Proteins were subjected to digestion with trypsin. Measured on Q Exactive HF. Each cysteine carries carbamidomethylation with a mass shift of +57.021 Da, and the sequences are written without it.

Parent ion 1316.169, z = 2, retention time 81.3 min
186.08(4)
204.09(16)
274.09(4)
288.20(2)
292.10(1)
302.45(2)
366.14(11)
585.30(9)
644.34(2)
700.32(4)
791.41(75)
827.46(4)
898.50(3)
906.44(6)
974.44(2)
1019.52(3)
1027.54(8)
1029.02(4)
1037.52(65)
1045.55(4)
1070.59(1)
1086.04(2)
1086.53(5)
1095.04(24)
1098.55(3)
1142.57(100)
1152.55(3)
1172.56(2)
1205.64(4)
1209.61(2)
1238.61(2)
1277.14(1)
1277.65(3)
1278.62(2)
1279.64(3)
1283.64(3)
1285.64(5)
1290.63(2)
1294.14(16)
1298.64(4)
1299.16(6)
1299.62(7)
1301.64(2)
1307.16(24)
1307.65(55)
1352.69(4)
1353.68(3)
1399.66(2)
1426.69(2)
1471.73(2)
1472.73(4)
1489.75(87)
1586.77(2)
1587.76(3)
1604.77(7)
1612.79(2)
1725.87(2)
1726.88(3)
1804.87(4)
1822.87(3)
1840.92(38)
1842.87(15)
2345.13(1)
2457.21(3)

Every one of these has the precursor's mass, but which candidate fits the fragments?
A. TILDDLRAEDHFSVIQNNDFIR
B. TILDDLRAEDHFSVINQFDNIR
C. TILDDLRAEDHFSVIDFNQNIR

Selected: C, TILDDLRAEDHFSVIDFNQNIR. b and y ion matches: 21 for A, 21 for B and 24 for C.

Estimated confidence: strong
Fragment assignments: 288.20: y2, 644.34: y5, 791.41: y6, 827.46: b7, 898.50: b8, 906.44: y7, 1019.52: y8, 1027.54: b9, 1029.02: y17-NH3^2+, 1037.52: y17^2+, 1086.04: y18-H2O^2+, 1086.53: y18-NH3^2+, 1095.04: y18^2+, 1142.57: b10, 1152.55: y19^2+, 1172.56: b20^2+, 1205.64: y10, 1279.64: b11, 1307.16: precursor-H2O^2+, 1307.65: precursor-NH3^2+, 1352.69: y11, 1426.69: b12, 1471.73: y12-H2O, 1472.73: y12-NH3, 1489.75: y12, 1586.77: y13-H2O, 1587.76: y13-NH3, 1604.77: y13, 1612.79: b14, 1725.87: b15, 1726.88: b15 13C, 1804.87: y15, 1822.87: b16-H2O, 1840.92: b16, 2457.21: b21